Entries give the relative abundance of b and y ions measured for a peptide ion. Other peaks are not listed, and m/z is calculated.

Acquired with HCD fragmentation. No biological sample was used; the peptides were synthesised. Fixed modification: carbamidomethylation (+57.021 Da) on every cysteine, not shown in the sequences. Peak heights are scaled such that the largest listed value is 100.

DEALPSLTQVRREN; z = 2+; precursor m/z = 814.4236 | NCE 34
245.077=69 b2
316.114=100 b3
418.204=4 y3
429.198=8 b4
600.328=35 y10(2+)
656.870=8 y11(2+)
683.875=12 b12(2+)
692.389=31 y12(2+)
748.397=38 b13(2+)
756.910=88 y13(2+)
1199.649=12 y10

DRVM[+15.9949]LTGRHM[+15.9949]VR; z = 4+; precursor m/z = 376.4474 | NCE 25
175.119=5 y1
259.623=17 b4(2+)
272.135=16 b2
274.187=1 y2
291.489=6 y7(3+)
316.165=1 b5(2+)
329.184=3 y8(3+)
357.695=1 y5(2+)
366.689=6 b6(2+)
371.204=59 b3
378.195=3 y9(3+)
386.206=58 y6(2+)
411.218=2 y10(3+)
421.223=3 y3
436.730=100 y7(2+)
463.252=2 y11(3+)
493.272=56 y8(2+)
518.239=38 b4
558.282=3 y4
566.789=4 y9(2+)
631.323=7 b5

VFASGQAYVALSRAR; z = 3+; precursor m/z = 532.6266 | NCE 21
247.144=19 b2
318.181=4 b3
567.823=1 y10(2+)
596.333=7 y11(2+)
639.849=22 y12(2+)
675.368=100 y13(2+)
675.862=64 b13(2+)
748.902=16 y14(2+)

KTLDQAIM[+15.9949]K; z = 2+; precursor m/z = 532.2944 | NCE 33
147.113=36 y1
230.150=50 b2
294.148=80 y2
329.182=5 b6(2+)
343.234=20 b3
407.232=18 y3
458.261=30 b4
478.269=32 y4
586.320=14 b5
606.328=48 y5
657.357=100 b6
721.355=84 y6
770.441=91 b7
834.439=66 y7
917.476=16 b8
935.487=68 y8